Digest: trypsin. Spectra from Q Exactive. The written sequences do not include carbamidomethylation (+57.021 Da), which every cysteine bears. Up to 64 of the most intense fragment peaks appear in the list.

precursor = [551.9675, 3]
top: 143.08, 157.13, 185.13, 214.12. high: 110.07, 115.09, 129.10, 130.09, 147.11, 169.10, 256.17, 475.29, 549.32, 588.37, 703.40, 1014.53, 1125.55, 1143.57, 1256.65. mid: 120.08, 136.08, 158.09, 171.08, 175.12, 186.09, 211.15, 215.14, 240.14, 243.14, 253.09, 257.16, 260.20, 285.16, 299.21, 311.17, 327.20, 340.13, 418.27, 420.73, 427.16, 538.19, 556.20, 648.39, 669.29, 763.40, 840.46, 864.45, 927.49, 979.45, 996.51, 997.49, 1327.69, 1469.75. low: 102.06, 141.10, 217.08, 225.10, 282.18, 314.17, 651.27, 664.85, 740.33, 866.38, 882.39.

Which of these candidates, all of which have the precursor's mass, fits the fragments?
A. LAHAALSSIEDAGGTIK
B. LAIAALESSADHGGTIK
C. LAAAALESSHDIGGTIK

Option C: LAAAALESSHDIGGTIK. Matched ions (b and y): 6 for A, 6 for B and 17 for C.

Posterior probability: 99%
Explained peaks:
a2+: 157.13
b2+: 185.13
internal AAA: 214.12
internal AA: 143.08
y10+: 1014.53
y1-H2O+: 129.10
y11+: 1143.57
y1+: 147.11
internal AA-CO: 115.09
y11-H2O+: 1125.55
y1-NH3+: 130.09
b3+: 256.17
y7+: 703.40
y5+: 475.29
y6+: 588.37
y12+: 1256.65
Imm-H: 110.07
y9+: 927.49
y8+: 840.46
y13+: 1327.69
internal AAAA: 285.16
y2+: 260.20
internal LE: 243.14
internal SSHD: 427.16
a4+: 299.21
internal TI: 215.14
b4+: 327.20
internal HD: 253.09
y15+: 1469.75
y8++: 420.73
y10-H2O+: 996.51
y4+: 418.27
internal SHD: 340.13
y10-NH3+: 997.49
Imm-E: 102.06
internal SH: 225.10
internal ALE: 314.17
internal ES: 217.08